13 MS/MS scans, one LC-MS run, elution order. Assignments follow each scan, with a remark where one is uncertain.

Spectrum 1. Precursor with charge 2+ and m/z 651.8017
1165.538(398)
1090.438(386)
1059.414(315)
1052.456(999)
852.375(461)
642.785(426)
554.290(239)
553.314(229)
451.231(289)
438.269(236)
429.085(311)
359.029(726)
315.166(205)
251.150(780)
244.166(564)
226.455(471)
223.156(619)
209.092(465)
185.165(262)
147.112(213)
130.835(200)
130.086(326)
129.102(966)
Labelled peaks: 147.112 is y1; 244.166 is y2; 852.375 is y8; 1052.456 is y10; 1165.538 is y11; 251.150 is b2; 451.231 is b4; 129.102 is y1-H2O; 130.086 is y1-NH3; 223.156 is a2
Proposed peptides:
* HLAEPTDDSAPK with a sodium ion in place of a proton (+21.982 Da) (unlocalised) - tentative

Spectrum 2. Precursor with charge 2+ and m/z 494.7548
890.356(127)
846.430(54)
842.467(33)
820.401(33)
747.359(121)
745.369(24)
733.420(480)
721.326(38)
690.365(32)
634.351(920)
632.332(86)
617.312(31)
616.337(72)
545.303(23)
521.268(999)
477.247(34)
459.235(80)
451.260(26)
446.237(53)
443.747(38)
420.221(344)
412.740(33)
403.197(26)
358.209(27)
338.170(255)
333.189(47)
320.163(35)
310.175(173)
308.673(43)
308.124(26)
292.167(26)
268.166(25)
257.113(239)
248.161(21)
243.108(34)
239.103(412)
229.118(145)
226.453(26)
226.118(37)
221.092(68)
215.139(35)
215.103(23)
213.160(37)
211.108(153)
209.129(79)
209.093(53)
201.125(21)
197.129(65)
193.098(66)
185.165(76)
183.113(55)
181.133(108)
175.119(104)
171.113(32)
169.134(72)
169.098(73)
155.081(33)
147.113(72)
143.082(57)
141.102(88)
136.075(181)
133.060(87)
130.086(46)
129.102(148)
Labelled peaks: 175.119 is y1; 446.237 is y4; 545.303 is y5; 632.332 is y6; 747.359 is y7; 846.430 is y8; 459.235 is y9++; 143.082 is b2
Proposed peptides:
* AAVDSVAAER - good
Molecular formula: C40H69N13O16

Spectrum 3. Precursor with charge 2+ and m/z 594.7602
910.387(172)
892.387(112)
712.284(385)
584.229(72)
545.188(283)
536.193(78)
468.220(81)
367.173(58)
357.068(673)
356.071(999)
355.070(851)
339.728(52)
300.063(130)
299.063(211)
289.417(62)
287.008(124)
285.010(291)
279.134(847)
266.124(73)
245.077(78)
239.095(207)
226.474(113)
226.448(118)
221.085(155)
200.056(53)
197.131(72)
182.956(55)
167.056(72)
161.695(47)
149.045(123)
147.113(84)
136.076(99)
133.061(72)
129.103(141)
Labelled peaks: 279.134 is y2; 245.077 is b2; 584.229 is b5; 712.284 is b6; 910.387 is b8; 892.387 is b8-H2O; 367.173 is int. THQ; 468.220 is int. TTHQ; 136.076 is immonium Y
Proposed peptides:
* DETTHQPTPY - fair

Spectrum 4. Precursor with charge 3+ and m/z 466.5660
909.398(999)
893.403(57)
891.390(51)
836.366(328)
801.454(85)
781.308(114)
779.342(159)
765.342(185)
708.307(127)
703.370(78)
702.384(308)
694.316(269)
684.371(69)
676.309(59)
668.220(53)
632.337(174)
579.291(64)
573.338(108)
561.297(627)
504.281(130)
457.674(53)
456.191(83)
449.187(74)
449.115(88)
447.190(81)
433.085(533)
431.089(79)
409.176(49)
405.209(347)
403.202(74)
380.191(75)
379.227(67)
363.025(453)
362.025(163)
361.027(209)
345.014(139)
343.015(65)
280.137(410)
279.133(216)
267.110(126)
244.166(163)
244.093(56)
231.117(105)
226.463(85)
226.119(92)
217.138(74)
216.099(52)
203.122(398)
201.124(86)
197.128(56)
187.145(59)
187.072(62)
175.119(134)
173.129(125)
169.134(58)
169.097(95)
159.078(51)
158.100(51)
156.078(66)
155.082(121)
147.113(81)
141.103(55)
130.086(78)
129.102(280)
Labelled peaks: 175.119 is y1; 405.209 is y3; 504.281 is y4; 561.297 is y5; 632.337 is y6; 703.370 is y7; 267.110 is b2; 380.191 is b3; 226.119 is b4++; 579.291 is b6; 694.316 is b7; 765.342 is b8; 893.403 is b10; 676.309 is b7-H2O; 244.093 is int. GAD
Proposed peptides:
* EHLAGADAAGVTER as its M+1 isotope - firm
Molecular formula: C57H93N19O22

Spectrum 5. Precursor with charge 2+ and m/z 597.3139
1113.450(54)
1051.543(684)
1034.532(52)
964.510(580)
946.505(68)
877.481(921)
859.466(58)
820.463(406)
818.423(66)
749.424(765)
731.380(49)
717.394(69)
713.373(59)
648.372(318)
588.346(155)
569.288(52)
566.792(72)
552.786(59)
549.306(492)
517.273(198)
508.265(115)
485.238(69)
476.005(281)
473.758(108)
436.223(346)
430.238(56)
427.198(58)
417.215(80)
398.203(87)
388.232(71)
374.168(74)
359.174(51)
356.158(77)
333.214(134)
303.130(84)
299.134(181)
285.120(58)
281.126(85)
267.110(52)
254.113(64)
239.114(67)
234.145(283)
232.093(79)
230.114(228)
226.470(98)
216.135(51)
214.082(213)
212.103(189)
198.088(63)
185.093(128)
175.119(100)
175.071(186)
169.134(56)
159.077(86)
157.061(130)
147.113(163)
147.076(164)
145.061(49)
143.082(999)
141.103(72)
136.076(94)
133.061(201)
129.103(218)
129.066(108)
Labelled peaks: 147.113 is y1; 234.145 is y2; 333.214 is y3; 436.223 is y4; 549.306 is y5; 648.372 is y6; 749.424 is y7; 820.463 is y8; 877.481 is y9; 964.510 is y10; 1051.543 is y11; 143.082 is b2; 230.114 is b3; 374.168 is b5; 129.103 is y1-H2O; 216.135 is y2-H2O; 859.466 is y9-H2O; 430.238 is y9-H2O++; 946.505 is y10-H2O; 473.758 is y10-H2O++; 1034.532 is y11-NH3; 517.273 is y11-H2O++; 552.786 is y12-H2O++; 212.103 is b3-H2O; 299.134 is b4-H2O; 356.158 is b5-H2O; 427.198 is b6-H2O; 129.066 is int. GA; 145.061 is int. SG; 147.076 is int. SS-CO; 157.061 is int. SS-H2O; 159.077 is int. AS; 175.071 is int. SS; 214.082 is int. SSG-H2O; 232.093 is int. SSG; 303.130 is int. ASSG; 417.215 is int. TVLC
Proposed peptides:
* AASSGATVLCVSK - firm
Molecular formula: C49H88N14O18S

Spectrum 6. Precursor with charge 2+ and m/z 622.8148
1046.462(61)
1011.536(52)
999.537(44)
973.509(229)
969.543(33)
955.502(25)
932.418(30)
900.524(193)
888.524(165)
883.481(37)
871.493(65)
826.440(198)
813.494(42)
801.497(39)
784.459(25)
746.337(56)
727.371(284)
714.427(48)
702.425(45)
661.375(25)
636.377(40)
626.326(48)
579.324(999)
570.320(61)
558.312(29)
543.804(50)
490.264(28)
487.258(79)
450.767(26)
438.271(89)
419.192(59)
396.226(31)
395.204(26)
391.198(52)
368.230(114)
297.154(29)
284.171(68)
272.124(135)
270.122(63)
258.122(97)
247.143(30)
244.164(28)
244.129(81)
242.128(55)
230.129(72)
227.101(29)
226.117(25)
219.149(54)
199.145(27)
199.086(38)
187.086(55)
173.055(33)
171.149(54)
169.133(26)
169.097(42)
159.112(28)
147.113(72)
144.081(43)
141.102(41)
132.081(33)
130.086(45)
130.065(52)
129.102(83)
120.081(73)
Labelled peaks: 147.113 is y1; 284.171 is y2; 626.326 is y5; 727.371 is y6; 826.440 is y7; 973.509 is y8; 487.258 is y8++; 173.055 is b2; 272.124 is b3; 419.192 is b4; 129.102 is y1-H2O; 130.086 is y1-NH3; 395.204 is y3-H2O; 955.502 is y8-H2O; 244.129 is a3; 391.198 is a4; 120.081 is immonium F
Proposed peptides:
* N[Deamidated]GVFVTNVEHK - firm
Molecular formula: C55H85N15O18

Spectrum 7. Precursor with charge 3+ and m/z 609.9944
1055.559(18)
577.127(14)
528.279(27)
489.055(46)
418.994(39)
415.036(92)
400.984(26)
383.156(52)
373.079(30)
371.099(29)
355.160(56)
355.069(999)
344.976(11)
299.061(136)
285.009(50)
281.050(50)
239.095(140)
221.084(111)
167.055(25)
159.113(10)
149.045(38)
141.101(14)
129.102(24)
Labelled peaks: 1055.559 is y9; 528.279 is y9++; 129.102 is y1-H2O; 141.101 is a2
Proposed peptides:
* APQVYTIPPPK[Methyl]EQM[Oxidation]AK - speculative
* APQVYTIPPPKE[Methyl]QM[Oxidation]AK - speculative

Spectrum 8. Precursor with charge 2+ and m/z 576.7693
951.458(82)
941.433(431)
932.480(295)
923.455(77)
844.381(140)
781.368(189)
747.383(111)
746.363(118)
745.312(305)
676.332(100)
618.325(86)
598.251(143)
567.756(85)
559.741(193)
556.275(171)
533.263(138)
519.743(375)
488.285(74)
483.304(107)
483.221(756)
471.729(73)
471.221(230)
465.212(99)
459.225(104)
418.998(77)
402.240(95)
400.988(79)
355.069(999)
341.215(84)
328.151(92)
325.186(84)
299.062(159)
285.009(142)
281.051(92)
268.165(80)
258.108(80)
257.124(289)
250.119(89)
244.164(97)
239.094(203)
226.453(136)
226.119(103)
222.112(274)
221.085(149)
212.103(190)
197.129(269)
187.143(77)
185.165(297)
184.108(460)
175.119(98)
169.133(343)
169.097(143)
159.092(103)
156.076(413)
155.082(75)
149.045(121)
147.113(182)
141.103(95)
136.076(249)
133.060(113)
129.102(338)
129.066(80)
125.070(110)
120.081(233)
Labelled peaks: 156.076 is y1; 257.124 is y2; 483.221 is y4; 598.251 is y5; 745.312 is y6; 844.381 is y7; 941.433 is y8; 471.221 is y8++; 519.743 is y9++; 212.103 is b2; 465.212 is y4-H2O; 184.108 is a2; 328.151 is int. PET; 459.225 is int. PVFD; 556.275 is int. PPVFD; 120.081 is immonium F
Proposed peptides:
* NPPVFDPETH - firm
Molecular formula: C52H73N13O17

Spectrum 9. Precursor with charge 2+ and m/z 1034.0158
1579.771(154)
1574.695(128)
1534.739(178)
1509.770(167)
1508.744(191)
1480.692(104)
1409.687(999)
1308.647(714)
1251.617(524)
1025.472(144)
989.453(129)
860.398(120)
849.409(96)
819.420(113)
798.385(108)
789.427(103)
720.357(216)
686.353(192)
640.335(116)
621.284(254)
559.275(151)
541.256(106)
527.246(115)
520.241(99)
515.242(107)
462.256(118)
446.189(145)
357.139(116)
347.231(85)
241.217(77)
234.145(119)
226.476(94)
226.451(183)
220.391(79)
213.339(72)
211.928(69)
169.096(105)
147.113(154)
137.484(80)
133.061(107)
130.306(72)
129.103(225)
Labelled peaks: 147.113 is y1; 234.145 is y2; 520.241 is y5; 621.284 is y6; 720.357 is y7; 819.420 is y8; 1251.617 is y12; 1308.647 is y13; 1409.687 is y14; 1508.744 is y15; 1579.771 is y16; 559.275 is b6; 129.103 is y1-H2O; 541.256 is b6-H2O; 640.335 is b7-H2O; 798.385 is b9-H2O
Proposed peptides:
* LSGTEAVTGPSTFVVTNN[Deamidated]GSK - fair
* LSGTEAVTGPSTFVVTN[Deamidated]NGSK - speculative

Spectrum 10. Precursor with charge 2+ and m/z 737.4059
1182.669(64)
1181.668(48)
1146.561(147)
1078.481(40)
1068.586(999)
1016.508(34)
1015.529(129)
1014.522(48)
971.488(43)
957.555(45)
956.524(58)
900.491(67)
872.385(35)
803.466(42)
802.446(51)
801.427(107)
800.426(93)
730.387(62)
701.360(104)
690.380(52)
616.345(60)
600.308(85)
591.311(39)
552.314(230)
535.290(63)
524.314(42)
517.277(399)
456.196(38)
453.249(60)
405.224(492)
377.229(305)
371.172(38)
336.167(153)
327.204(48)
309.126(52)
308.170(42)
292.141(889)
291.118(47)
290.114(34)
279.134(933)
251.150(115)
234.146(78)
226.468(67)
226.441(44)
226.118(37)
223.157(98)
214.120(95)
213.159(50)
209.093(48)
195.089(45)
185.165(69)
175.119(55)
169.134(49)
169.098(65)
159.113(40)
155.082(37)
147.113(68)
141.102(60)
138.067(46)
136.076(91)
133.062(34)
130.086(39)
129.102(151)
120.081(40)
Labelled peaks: 147.113 is y1; 234.146 is y2; 517.277 is y4; 616.345 is y5; 730.387 is y6; 1068.586 is y10; 1181.668 is y11; 155.082 is b2; 292.141 is b3; 405.224 is b4; 956.524 is b10; 129.102 is y1-H2O; 130.086 is y1-NH3; 377.229 is a4; 195.089 is int. GH; 214.120 is int. NV; 223.157 is int. HI-CO; 226.118 is int. PGA; 251.150 is int. HI; 308.170 is int. GHI; 327.204 is int. INV; 371.172 is int. PWS; 453.249 is int. PGAIN; 552.314 is int. PGAINV; 1182.669 is y11 iso1
Proposed peptides:
* PGHIPGAINVPWSK as its M+1 isotope - good
Molecular formula: C69H105N19O17

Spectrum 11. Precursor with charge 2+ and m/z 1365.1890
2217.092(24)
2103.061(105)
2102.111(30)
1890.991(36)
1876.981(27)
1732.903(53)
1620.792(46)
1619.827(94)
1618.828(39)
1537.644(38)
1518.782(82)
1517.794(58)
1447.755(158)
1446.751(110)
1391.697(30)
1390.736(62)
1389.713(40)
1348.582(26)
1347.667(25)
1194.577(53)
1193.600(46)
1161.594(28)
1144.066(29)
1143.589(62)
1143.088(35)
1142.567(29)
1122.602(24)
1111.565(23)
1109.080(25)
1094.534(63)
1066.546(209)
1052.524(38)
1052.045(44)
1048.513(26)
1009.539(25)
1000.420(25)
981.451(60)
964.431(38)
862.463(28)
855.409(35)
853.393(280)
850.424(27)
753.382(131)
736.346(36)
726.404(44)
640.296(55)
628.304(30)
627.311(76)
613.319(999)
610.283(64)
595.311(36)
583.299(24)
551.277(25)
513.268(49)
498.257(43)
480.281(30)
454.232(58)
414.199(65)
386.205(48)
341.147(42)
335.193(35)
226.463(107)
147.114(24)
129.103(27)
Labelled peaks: none made
Proposed peptides: no confident match

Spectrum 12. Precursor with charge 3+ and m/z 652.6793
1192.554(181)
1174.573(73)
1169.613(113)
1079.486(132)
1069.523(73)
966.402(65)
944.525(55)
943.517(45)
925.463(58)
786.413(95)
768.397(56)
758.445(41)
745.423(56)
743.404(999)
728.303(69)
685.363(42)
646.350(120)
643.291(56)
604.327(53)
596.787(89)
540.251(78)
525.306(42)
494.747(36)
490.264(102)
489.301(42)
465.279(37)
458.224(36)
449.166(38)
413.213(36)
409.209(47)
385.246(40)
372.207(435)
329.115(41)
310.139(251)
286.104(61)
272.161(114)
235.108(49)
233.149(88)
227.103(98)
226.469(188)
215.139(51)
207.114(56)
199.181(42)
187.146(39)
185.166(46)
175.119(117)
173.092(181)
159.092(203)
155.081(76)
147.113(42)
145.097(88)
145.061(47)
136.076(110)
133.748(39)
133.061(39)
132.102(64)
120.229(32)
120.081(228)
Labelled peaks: 175.119 is y1; 490.264 is y4; 646.350 is y6; 743.404 is y7; 372.207 is y7++; 943.517 is y9; 1169.613 is y11; 173.092 is b2; 272.161 is b3; 385.246 is b4; 786.413 is b8; 155.081 is b2-H2O; 525.306 is b6-H2O; 768.397 is b8-H2O; 145.097 is a2; 227.103 is int. PE; 159.092 is immonium W; 944.525 is y9 iso1
Proposed peptides:
* TAVLSAGWPETVPGVTVDR as its M+1 isotope - firm
Molecular formula: C87H139N23O28

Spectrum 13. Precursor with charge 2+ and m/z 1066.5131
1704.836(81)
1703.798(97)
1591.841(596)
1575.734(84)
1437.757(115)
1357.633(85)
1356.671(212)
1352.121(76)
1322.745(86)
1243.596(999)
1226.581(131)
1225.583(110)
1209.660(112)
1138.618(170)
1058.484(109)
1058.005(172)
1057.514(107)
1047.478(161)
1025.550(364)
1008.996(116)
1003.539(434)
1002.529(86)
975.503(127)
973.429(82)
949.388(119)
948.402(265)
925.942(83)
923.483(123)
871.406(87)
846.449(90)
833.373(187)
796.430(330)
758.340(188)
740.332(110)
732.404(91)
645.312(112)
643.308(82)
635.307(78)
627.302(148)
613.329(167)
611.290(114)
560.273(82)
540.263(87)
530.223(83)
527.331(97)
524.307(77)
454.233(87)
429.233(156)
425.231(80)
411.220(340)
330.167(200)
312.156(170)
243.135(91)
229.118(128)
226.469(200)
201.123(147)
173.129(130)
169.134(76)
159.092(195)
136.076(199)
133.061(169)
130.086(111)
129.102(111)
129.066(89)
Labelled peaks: 833.373 is y7; 948.402 is y8; 1047.478 is y9; 1243.596 is y11; 1356.671 is y12; 1703.798 is y15; 229.118 is b2; 330.167 is b3; 429.233 is b4; 645.312 is b6; 1225.583 is y11-H2O; 1226.581 is y11-NH3; 312.156 is b3-H2O; 411.220 is b4-H2O; 540.263 is b5-H2O; 627.302 is b6-H2O; 758.340 is b7-H2O; 871.406 is b8-H2O; 201.123 is a2; 1057.514 is precursor-H2O++; 1058.005 is precursor-NH3++; 136.076 is immonium Y
Proposed peptides:
* EVTVESMIPVVN[Deamidated]HAINESY - good
* EVTVESMIPVVNHAIN[Deamidated]ESY - speculative
Molecular formula: C93H146N22O33S

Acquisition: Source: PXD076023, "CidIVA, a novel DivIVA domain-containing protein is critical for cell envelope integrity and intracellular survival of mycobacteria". Sample details: organism: Mycobacterium smegmatis; material: cell lysate immunoprecipitate; treatment: anti-FLAG pull-down; time: 12 h growth. The digesting enzyme was trypsin. Instrument: orbitrap; fragmentation: HCD.